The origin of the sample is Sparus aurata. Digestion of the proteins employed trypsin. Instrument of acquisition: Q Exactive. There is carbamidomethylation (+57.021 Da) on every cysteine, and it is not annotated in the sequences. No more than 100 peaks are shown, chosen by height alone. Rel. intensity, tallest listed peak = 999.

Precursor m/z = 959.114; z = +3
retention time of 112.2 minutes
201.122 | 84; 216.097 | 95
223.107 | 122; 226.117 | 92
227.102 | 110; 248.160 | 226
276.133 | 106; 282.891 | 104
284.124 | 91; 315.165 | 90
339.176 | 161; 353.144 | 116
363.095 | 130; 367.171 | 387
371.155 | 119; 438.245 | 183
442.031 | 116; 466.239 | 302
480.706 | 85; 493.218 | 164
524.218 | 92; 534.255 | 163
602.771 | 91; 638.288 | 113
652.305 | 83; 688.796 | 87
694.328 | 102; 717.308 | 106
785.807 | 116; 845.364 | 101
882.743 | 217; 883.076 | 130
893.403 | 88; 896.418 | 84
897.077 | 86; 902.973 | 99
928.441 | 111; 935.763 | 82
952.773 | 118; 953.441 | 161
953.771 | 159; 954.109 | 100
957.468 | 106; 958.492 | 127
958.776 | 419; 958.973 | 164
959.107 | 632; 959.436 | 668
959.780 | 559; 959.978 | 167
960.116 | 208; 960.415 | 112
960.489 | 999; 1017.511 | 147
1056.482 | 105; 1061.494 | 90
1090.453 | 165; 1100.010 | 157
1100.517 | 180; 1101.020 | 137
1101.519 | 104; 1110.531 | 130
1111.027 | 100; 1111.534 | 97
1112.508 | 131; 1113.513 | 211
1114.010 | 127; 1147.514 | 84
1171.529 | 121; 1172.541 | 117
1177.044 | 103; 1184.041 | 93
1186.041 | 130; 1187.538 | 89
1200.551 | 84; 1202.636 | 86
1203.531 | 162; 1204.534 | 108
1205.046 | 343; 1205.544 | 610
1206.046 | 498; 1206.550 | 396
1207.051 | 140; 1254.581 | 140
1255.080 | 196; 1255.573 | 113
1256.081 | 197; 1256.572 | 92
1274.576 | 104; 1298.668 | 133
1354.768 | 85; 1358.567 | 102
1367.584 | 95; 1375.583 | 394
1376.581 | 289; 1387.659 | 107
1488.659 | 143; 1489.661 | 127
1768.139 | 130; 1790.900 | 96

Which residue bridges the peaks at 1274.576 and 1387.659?
The two peaks differ by 113.083; this matches leucine or isoleucine (L/I), residue mass 113.084.

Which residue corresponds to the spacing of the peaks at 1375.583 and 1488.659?
For a gap of 113.076, the match is leucine or isoleucine (L/I), with residue mass 113.084.

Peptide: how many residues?
Residues: 26.

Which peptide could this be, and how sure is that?
* SVCDSKPADSVQLLGDLMNQSHASCR: 99%

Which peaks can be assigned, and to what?
493.22 is y4, 717.31 is y6 +SH, 845.36 is y7 +Q, 1090.45 is y9 +MN, 1203.53 is y10 +L, 1375.58 is y12 +GD, 1488.66 is y13 +L, 1100.01 is y20++, 897.08 is y24+++, 480.71 is b9++, 524.22 is b10++ +S, 1274.58 is b12 +VQ, 1387.66 is b13 +L, 694.33 is b13++, 1358.57 is y12-NH3, 1256.08 is y23-H2O++, 953.44 is parent-NH3+++, 959.11 is parent+++, 284.12 is PAD internal, 315.17 is SVQ internal, 363.10 is CDS internal, 371.16 is PADS internal, 953.77 is parent-NH3+++ 13C, 954.11 is parent-NH3+++ 13C2, 959.44 is parent+++ 13C, 1100.52 is y20++ 13C, 1101.02 is y20++ 13C2, 1101.52 is y20++ 13C3, 1204.53 is y10 13C, 1256.57 is y23-H2O++ 13C, 1376.58 is y12 13C, 1489.66 is y13 13C